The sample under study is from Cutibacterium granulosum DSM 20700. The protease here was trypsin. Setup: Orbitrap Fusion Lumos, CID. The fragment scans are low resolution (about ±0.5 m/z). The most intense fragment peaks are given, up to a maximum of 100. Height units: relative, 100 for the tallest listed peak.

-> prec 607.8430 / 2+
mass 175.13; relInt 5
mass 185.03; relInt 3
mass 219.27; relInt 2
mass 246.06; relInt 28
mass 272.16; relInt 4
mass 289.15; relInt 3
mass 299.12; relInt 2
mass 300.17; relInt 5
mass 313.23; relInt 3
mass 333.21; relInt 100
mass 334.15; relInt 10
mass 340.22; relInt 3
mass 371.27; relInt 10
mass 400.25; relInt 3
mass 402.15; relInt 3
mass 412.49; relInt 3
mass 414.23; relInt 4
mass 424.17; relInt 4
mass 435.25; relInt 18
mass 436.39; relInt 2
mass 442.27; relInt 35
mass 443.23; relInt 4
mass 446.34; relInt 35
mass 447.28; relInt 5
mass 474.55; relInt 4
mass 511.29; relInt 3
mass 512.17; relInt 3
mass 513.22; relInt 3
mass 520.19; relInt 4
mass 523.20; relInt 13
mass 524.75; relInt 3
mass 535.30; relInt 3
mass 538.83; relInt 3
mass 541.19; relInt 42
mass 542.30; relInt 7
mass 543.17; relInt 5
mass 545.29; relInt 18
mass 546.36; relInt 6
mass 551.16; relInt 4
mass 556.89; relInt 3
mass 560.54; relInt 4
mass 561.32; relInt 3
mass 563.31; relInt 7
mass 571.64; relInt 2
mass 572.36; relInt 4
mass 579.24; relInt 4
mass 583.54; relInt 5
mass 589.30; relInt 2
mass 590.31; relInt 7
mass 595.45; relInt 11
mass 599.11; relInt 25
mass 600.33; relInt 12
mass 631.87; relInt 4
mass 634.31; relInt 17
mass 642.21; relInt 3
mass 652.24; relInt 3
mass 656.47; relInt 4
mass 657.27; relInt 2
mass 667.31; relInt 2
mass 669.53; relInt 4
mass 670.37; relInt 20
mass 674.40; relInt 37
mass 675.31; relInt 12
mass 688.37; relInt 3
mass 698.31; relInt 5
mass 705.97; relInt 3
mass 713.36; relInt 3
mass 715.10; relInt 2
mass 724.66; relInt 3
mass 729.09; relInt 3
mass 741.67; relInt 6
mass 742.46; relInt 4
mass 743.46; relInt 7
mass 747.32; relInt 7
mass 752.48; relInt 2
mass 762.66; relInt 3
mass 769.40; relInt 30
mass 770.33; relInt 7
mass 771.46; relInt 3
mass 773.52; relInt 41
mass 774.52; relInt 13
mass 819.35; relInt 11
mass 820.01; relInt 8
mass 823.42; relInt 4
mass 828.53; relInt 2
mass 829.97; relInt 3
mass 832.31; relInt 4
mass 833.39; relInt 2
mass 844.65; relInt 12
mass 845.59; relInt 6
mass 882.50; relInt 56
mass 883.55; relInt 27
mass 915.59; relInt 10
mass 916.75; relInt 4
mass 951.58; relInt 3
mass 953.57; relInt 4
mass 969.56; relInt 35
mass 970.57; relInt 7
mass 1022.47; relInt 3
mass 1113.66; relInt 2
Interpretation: GIEAAVEVISAR, 99%
Elemental formula: C52H91N15O18
Calculated mass: 1213.6667 Da
Explained intensity: 70%
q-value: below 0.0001
Protein match: Chaperonin GroEL (groEL, A0A9X5LSW1)
Protein positions: 118-129
Annotation: 175.13 = y1, 246.06 = y2, 272.16 = a3, 300.17 = b3, 333.21 = y3, 371.27 = b4, 414.23 = a5, 424.17 = b5-H2O, 442.27 = b5, 443.23 = b5 isotope, 446.34 = y4, 447.28 = y4 isotope, 523.20 = y10^2 or b6-H2O, 541.19 = b6, 542.30 = b6 isotope, 545.29 = y5, 546.36 = y5 isotope, 599.11 = precursor-H2O^2, 656.47 = y6-H2O, 670.37 = b7, 674.40 = y6, 675.31 = y6 isotope, 769.40 = b8, 770.33 = b8 isotope, 773.52 = y7, 774.52 = y7 isotope, 844.65 = y8, 845.59 = y8 isotope, 882.50 = b9, 883.55 = b9 isotope, 915.59 = y9, 916.75 = y9 isotope, 951.58 = b10-H2O, 969.56 = b10, 970.57 = b10 isotope